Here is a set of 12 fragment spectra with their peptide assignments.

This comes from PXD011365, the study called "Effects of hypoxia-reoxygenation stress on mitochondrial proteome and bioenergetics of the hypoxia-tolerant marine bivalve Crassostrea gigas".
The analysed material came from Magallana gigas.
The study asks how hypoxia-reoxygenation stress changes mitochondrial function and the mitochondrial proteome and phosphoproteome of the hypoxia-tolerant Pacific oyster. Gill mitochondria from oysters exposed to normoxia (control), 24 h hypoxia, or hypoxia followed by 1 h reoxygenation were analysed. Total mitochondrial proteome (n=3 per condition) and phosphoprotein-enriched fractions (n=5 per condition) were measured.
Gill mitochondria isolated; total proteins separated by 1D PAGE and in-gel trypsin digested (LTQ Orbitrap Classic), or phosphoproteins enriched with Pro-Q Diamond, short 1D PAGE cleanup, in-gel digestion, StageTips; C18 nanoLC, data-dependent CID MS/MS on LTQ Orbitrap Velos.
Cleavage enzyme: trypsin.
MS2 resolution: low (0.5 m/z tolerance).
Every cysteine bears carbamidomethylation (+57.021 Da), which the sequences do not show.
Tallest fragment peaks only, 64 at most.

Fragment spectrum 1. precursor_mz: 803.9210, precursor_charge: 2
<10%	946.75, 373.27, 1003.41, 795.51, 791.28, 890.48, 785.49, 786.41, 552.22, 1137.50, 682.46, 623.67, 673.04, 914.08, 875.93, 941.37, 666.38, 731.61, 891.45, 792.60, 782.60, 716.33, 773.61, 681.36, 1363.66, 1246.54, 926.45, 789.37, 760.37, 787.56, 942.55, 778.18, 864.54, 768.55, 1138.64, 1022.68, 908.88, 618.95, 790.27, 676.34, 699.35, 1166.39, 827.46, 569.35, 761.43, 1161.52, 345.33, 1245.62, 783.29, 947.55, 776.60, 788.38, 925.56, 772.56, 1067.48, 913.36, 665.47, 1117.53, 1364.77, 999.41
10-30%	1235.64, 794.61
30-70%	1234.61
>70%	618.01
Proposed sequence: GSVEPPVFLEIEYK
Probability correct: 0.99
Order not fixed by the main ion series: G1-V3, P6-V7, F8-L9, I11-K14
Peak annotations:
- b4, 373.27
- y4, 552.22
- y10^2+, 618.01
- b7, 666.38
- y5, 681.36
- b9, 926.45
- y7, 941.37
- y7 isotope, 942.55
- y9, 1137.50
- y9 isotope, 1138.64
- y10, 1234.61
- y10 isotope, 1235.64
- y11, 1363.66
- y11 isotope, 1364.77

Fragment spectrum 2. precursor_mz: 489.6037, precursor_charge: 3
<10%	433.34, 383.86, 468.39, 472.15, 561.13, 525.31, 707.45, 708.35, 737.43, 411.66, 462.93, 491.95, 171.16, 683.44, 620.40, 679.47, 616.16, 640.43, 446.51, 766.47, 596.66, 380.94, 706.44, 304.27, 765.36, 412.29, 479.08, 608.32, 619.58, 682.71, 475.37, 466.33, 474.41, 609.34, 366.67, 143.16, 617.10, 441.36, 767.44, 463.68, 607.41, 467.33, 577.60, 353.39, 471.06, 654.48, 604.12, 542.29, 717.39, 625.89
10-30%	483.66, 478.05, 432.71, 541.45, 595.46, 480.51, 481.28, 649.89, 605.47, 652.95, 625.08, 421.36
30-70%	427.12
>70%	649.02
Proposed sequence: GLSQVTDAGIGHLAK
Probability correct: 0.99
Order not fixed by the main ion series: G1-L2, V5-T6, A8-I10, G11-K15
Peak annotations:
- a2, 143.16
- b2, 171.16
- y8^2+, 383.86
- y13-H2O^3+, 427.12
- y9^2+, 441.36
- prec-H2O^3+, 483.66
- y5, 525.31
- y11^2+, 541.45
- y12^2+, 605.47
- y13^2+, 649.02
- y8, 766.47

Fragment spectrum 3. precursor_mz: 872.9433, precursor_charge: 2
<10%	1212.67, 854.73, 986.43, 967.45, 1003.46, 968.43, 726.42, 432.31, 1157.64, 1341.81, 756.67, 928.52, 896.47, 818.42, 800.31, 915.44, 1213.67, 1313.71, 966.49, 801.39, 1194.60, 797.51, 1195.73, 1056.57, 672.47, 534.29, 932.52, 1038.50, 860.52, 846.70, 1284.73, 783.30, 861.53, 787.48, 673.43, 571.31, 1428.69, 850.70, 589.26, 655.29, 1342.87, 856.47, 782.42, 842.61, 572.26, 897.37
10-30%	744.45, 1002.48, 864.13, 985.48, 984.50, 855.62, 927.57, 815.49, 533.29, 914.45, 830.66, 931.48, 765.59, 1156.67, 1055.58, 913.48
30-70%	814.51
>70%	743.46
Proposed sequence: TNTSGQTQIAPITGNNK
Probability correct: 0.99
Protein: Syntenin-1 (CGI_10024846, K1QH68) | Order not fixed by the main ion series: T1-N2, P11-I12, G14-K17
Peak annotations:
- y4, 432.31
- y5, 533.29
- y5 isotope, 534.29
- b6-H2O, 571.31
- b6, 589.26
- b7-H2O, 672.47
- y7-NH3, 726.42
- y7, 743.46
- y7 isotope, 744.45
- y15^2+, 765.59
- y8-NH3, 797.51
- b8-H2O, 800.31
- y8, 814.51
- y8 isotope, 815.49
- b8, 818.42
- prec-H2O^2+, 864.13
- b9-H2O, 913.48
- b9-NH3, 914.45
- b9-NH3 isotope, 915.44
- y9, 927.57
- y9 isotope, 928.52
- b9, 931.48
- b9 isotope, 932.52
- b10-H2O, 984.50
- b10-NH3, 985.48
- b10-NH3 isotope, 986.43
- b10, 1002.48
- b10 isotope, 1003.46
- y10-NH3, 1038.50
- y10, 1055.58
- y10 isotope, 1056.57
- y11, 1156.67
- y11 isotope, 1157.64
- b12-H2O, 1194.60
- b12, 1212.67
- b12 isotope, 1213.67
- y12, 1284.73
- b13, 1313.71
- y13, 1341.81
- y13 isotope, 1342.87
- y14, 1428.69

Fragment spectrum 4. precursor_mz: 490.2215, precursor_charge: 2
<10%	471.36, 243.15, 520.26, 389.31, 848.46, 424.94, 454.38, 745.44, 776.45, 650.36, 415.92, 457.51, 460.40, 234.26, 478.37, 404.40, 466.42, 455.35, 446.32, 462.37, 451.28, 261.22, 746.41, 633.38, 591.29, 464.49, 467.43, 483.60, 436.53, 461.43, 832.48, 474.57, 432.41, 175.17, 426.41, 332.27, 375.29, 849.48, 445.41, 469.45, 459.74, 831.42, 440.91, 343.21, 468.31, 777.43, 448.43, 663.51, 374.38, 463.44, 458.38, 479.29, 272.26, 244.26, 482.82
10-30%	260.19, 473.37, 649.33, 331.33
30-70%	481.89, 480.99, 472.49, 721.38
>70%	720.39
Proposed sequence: MQAEMNQK
Probability correct: 0.98
Order not fixed by the main ion series: N6-K8
Peak annotations:
- b2-NH3, 243.15
- b2, 260.19
- b3, 331.33
- y3, 389.31
- b4, 460.40
- prec-H2O^2+, 480.99
- y4, 520.26
- b5, 591.29
- y5, 649.33
- y5 isotope, 650.36
- y6, 720.39
- y6 isotope, 721.38
- y7-NH3, 831.42
- y7, 848.46
- y7 isotope, 849.48

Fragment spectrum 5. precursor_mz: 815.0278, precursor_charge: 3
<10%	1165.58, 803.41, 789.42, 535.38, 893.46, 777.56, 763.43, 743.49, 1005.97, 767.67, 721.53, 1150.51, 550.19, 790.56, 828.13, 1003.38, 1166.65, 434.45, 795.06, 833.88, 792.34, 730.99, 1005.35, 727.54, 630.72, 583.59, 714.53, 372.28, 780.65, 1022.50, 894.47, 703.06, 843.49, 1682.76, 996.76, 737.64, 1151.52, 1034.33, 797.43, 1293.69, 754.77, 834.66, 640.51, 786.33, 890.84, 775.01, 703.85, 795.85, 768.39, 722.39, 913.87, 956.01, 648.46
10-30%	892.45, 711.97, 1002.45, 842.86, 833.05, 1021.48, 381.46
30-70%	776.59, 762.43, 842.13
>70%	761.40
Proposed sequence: SDVVHSYDVYQEEMPETGTTR
Probability correct: 0.99
Protein: LIM domain and actin-binding protein 1 (CGI_10012729, K1QT91) | Order not fixed by the main ion series: S1-V9, P15-E16, T17-R21
Peak annotations:
- y7^2+, 381.46
- y5, 535.38
- b12^2+, 711.97
- y12^2+, 721.53
- y7-H2O, 743.49
- y7, 761.40
- y7 isotope, 762.43
- b13^2+, 776.59
- b14-H2O^2+, 833.05
- b14^2+, 842.13
- y8, 892.45
- y8 isotope, 893.46
- b9, 1002.45
- y9, 1021.48
- y9 isotope, 1022.50
- y10, 1150.51
- y10 isotope, 1151.52
- b10, 1165.58
- b10 isotope, 1166.65
- b11, 1293.69
- b14, 1682.76

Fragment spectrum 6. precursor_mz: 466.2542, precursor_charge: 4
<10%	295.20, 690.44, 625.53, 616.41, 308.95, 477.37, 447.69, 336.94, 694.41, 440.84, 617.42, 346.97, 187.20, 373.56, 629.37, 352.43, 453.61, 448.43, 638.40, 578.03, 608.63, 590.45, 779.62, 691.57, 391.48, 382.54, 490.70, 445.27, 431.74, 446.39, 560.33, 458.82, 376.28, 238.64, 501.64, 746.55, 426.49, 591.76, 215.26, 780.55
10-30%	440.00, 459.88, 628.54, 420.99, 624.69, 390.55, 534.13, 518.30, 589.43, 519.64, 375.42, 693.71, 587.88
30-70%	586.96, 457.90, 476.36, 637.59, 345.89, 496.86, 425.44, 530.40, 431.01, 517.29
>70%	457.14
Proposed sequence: KKDSGIGGGSDGITITSIR
Probability correct: 0.99
Order not fixed by the main ion series: K1-G8, G9-D11, S17-R19
Peak annotations:
- y5^2+, 295.20
- y6^2+, 345.89
- y3, 375.42
- y3 isotope, 376.28
- b14^3+, 425.44
- y8^2+, 431.01
- y4, 476.36
- y4 isotope, 477.37
- b16^3+, 496.86
- b12^2+, 530.40
- y11^2+, 560.33
- b13^2+, 586.96
- y5, 589.43
- y5 isotope, 590.45
- b14-H2O^2+, 628.54
- b14^2+, 637.59
- y6, 690.44
- y6 isotope, 691.57

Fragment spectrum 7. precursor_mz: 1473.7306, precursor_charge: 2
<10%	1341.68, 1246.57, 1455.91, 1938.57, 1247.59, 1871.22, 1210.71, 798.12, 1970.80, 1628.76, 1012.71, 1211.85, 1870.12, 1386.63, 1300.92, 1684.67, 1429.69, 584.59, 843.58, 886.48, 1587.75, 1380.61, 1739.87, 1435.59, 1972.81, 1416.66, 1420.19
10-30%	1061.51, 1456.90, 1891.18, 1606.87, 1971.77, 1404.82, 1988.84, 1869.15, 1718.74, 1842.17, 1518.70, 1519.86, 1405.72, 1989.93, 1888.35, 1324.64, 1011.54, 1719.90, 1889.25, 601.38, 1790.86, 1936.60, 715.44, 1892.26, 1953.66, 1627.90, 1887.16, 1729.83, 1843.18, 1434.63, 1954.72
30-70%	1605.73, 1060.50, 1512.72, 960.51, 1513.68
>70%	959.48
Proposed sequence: SGQISVNELQTALSNGTWTPFNPETVR
Probability correct: 0.90
Protein: Programmed cell death protein 6 (CGI_10023297, K1QIZ7) | Order not fixed by the main ion series: S1-A12, G16-T17, P20-F21, P23-R27
Peak annotations:
- y5, 601.38
- y6, 715.44
- y16-H2O^2+, 886.48
- y8, 959.48
- y8 isotope, 960.51
- y9, 1060.50
- y9 isotope, 1061.51
- b12-H2O, 1210.71
- b12-H2O isotope, 1211.85
- y10, 1246.57
- y10 isotope, 1247.59
- b13-NH3, 1324.64
- b13, 1341.68
- y12-H2O, 1386.63
- y12, 1404.82
- y12 isotope, 1405.72
- y13, 1518.70
- y13 isotope, 1519.86
- y14-H2O, 1587.75
- y14, 1605.73
- y14 isotope, 1606.87
- y15, 1718.74
- y15 isotope, 1719.90

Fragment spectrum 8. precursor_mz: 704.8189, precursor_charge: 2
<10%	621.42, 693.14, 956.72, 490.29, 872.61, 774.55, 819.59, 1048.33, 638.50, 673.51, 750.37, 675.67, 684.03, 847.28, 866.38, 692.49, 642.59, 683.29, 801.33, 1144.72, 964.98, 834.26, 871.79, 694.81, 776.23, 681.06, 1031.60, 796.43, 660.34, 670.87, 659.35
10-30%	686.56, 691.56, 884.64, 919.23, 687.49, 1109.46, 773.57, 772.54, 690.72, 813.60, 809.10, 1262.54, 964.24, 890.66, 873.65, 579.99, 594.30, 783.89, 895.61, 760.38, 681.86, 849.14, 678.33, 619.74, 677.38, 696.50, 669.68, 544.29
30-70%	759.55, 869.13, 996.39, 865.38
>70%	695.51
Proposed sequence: GLEIMDEMEDVK
Probability correct: 0.99
Order not fixed by the main ion series: G1-L2, D10-V11
Peak annotations:
- y4, 490.29
- b5, 544.29
- y10^2+, 619.74
- y5, 621.42
- b6, 659.35
- prec-H2O^2+, 695.51
- y6, 750.37
- y7, 865.38
- y7 isotope, 866.38
- b8, 919.23
- y8, 996.39
- b9, 1048.33
- y9, 1109.46
- b11, 1262.54

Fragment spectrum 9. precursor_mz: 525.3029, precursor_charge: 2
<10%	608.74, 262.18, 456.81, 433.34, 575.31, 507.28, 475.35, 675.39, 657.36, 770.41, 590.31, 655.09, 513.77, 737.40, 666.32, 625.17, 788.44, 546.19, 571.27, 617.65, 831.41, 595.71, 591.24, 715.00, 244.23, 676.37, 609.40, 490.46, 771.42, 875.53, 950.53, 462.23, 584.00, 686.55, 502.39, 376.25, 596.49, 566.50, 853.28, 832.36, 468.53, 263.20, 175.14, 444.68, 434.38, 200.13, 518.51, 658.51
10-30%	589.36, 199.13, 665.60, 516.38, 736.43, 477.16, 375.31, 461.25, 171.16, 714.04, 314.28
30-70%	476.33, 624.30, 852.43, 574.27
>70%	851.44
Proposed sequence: VVDFITISR
Probability correct: 0.99
Order not fixed by the main ion series: none
Peak annotations:
- a2, 171.16
- y1, 175.14
- b2, 199.13
- y2-H2O, 244.23
- y2, 262.18
- b3, 314.28
- y3, 375.31
- y3 isotope, 376.25
- b4, 461.25
- b4 isotope, 462.23
- y4, 476.33
- y4 isotope, 477.16
- prec-H2O^2+, 516.38
- y5-H2O, 571.27
- b5, 574.27
- b5 isotope, 575.31
- y5, 589.36
- y5 isotope, 590.31
- b6-H2O, 657.36
- b6-H2O isotope, 658.51
- b6, 675.39
- b6 isotope, 676.37
- y6, 736.43
- y6 isotope, 737.40
- b7-H2O, 770.41
- b7-H2O isotope, 771.42
- b7, 788.44
- y7, 851.44
- y7 isotope, 852.43
- b8, 875.53
- y8, 950.53

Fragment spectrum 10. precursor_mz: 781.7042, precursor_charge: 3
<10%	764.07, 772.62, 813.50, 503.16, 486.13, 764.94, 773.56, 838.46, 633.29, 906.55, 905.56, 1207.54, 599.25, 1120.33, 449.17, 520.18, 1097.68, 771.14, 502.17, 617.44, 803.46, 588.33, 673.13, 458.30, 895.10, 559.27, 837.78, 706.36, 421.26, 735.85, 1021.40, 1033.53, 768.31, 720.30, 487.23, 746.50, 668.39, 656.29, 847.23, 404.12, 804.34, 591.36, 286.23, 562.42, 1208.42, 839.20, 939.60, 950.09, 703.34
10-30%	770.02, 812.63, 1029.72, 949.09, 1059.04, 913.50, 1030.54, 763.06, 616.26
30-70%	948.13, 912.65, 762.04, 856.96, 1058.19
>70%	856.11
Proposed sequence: NNGYAISTPTSDQYRGDGIASR
Probability correct: 0.90
Order not fixed by the main ion series: P9-R22
Peak annotations:
- b3, 286.23
- b4, 449.17
- b5-H2O, 502.17
- b5, 520.18
- b6-NH3, 616.26
- b6-NH3 isotope, 617.44
- b6, 633.29
- b7, 720.30
- y14^2+, 762.04
- y15^2+, 812.63
- y16^2+, 856.11
- y17^2+, 912.65
- y18^2+, 948.13
- y19^2+, 1029.72
- y20^2+, 1058.19

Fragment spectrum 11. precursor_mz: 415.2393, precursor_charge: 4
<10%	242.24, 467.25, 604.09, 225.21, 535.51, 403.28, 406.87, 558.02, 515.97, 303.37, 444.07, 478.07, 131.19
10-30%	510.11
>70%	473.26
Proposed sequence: LQPLHDLPNVLDKR
Probability correct: 0.90
Order not fixed by the main ion series: L1-Q2, P3-L4, D6-R14
Peak annotations:
- b2-NH3, 225.21
- b2, 242.24
- y10^3+, 403.28
- y12^3+, 473.26
- y13-NH3^3+ or y13-H2O^3+, 510.11
- y9^2+, 535.51
- y10^2+, 604.09

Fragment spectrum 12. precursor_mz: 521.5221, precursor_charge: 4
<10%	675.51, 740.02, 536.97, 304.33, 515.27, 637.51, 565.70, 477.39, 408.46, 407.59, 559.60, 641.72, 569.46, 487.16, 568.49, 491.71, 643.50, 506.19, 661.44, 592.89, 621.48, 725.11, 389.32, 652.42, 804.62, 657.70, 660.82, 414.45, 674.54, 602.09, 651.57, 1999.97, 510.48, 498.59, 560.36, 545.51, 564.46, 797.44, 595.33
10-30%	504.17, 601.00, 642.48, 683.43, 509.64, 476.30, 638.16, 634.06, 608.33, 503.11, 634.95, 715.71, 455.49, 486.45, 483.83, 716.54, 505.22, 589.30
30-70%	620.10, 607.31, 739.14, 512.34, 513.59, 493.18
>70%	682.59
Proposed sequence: RPILYGKEDQYIMSVDR
Probability correct: 0.99
Order not fixed by the main ion series: R1-D9, V15-R17
Peak annotations:
- y5^2+, 304.33
- y3, 389.32
- b11^3+, 455.49
- y4, 476.30
- y4 isotope, 477.39
- b12^3+, 493.18
- b9^2+, 536.97
- y5-H2O, 589.30
- b10^2+, 601.00
- y5, 607.31
- y5 isotope, 608.33
- b11^2+, 682.59
- b12^2+, 739.14
- b13^2+, 804.62